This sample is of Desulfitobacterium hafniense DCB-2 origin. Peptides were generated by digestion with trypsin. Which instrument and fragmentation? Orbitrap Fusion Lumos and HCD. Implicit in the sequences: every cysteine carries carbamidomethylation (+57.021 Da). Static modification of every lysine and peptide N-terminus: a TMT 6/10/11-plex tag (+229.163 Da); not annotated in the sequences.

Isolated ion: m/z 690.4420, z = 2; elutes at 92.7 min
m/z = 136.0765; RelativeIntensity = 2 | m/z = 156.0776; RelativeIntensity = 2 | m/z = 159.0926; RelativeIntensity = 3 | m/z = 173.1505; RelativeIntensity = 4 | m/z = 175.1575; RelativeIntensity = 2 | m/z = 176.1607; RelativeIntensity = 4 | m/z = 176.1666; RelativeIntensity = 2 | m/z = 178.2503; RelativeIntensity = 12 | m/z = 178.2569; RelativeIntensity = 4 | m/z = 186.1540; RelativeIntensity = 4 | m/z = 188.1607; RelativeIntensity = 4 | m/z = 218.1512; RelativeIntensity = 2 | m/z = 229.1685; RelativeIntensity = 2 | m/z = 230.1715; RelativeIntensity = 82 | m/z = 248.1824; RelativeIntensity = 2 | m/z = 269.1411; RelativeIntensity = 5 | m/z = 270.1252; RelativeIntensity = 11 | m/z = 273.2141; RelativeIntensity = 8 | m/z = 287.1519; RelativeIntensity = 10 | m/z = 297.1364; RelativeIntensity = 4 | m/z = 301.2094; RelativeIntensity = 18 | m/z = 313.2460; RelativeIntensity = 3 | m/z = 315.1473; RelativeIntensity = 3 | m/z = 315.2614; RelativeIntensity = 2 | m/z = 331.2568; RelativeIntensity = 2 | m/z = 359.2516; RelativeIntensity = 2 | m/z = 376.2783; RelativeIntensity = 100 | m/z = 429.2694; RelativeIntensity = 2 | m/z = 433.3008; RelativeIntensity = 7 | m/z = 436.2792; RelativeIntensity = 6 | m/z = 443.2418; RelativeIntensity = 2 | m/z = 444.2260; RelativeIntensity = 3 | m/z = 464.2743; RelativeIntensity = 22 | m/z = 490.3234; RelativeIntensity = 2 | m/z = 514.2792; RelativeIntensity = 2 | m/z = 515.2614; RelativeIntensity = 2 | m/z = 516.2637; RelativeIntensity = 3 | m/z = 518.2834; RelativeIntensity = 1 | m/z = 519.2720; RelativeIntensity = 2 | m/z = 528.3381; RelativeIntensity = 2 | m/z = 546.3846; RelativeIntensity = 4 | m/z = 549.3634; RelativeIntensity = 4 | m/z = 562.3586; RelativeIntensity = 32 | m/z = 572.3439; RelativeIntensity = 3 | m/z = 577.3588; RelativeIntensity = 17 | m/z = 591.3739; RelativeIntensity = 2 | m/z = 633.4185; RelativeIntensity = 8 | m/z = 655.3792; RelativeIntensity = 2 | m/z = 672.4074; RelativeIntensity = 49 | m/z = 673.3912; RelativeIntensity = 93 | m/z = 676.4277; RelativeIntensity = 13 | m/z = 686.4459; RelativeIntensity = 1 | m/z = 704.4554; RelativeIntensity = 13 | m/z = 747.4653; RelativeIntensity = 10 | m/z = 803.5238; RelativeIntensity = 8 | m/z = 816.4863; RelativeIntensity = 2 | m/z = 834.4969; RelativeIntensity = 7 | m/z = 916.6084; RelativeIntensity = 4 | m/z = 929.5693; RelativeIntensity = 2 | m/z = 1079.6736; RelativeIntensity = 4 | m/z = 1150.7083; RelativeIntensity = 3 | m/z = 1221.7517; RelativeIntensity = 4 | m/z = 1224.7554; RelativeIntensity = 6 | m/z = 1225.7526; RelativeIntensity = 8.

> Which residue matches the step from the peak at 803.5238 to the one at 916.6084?
That is a gap of 113.0846, so it matches leucine or isoleucine (L/I) (residue mass 113.0841).

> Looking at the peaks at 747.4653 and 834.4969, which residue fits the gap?
Peak-to-peak difference 87.0316; matches serine (S), residue mass 87.0320.

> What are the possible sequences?
AYIVASLGK - 99%

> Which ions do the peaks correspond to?
136.08 immonium Y; 230.17 whole tag; 273.21 a1; 301.21 b1; 359.25 y1-NH3; 376.28 y1; 433.30 y2; 436.28 a2; 464.27 b2; 546.38 y3; 549.36 a3; 577.36 b3; 633.42 y4; 676.43 b4; 686.45 y5-H2O; 704.46 y5; 747.47 b5; 803.52 y6; 816.49 b6-H2O; 834.50 b6; 916.61 y7; 929.57 b7-H2O; 1079.67 y8

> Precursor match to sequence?
The m/z calculates to 690.4368, so the error is +7.6 ppm.

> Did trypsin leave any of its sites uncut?
Missed sites: 0.

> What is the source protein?
NMT1/THI5 like domain protein (Dhaf_4555, B8FWQ8), residues 207 to 215.